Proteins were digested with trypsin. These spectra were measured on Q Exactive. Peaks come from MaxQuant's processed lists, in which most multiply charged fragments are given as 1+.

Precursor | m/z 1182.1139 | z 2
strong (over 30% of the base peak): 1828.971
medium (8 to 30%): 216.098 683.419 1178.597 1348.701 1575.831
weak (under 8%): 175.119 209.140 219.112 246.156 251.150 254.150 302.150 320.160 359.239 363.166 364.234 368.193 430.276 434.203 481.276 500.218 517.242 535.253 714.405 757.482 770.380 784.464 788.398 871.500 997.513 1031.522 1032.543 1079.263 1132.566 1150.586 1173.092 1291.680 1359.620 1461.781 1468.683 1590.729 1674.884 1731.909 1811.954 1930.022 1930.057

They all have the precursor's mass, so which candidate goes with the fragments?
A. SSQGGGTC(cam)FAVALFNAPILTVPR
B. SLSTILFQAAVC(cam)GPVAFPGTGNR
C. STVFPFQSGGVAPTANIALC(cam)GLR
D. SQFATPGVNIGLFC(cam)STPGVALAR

(D)
Matched b and y ions stand at 1 for A, 3 for B, 2 for C and 22 for D.

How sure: very strong
Interpreted peaks:
y18+ 1828.971
y13+ 1348.701
y15+ 1575.831
y7+ 683.419
y11+ 1178.597
b2+ 216.098
y10+ 1031.522
y14+ 1461.781
b3+ 363.166
int. PGVNI 481.276
y19+ 1930.022
y12+ 1291.680
b5+ 535.253
y4+ 430.276
int. PGVN 368.193
y9+ 871.500
b5-H2O+ 517.242
int. FAT 320.160
b4+ 434.203
b8-H2O+ 770.380
y1+ 175.119
y18-NH3+ 1811.954
b8+ 788.398
y17+ 1731.909
y8+ 784.464
int. FA 219.112
int. PGV 254.150
y2+ 246.156
int. FAT-H2O 302.150
y3+ 359.239
y16+ 1674.884
b10-H2O+ 997.513
p-H2O++ 1173.092